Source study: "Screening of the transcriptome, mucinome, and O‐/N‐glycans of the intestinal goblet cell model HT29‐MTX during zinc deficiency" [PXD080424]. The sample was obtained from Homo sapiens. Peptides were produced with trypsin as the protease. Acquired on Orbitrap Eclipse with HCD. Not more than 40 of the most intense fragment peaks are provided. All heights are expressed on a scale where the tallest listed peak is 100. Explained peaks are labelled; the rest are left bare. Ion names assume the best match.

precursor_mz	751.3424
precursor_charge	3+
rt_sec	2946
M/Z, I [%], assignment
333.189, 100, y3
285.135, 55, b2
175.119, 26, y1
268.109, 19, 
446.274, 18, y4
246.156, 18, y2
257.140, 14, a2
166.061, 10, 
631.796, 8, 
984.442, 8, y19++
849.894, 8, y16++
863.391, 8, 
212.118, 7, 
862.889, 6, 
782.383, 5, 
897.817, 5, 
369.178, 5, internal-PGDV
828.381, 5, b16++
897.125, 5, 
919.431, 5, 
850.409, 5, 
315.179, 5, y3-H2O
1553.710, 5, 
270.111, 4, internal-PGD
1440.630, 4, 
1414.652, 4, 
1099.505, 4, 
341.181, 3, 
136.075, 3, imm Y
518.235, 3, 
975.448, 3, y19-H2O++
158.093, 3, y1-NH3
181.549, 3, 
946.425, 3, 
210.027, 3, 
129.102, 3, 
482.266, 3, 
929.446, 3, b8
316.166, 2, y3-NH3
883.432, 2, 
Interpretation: FHPGDVIYHTTDGTGGC[Trioxidation]ISAR - 40%; alternatively something unlisted - 60%
Observed mass: 2251.005 Da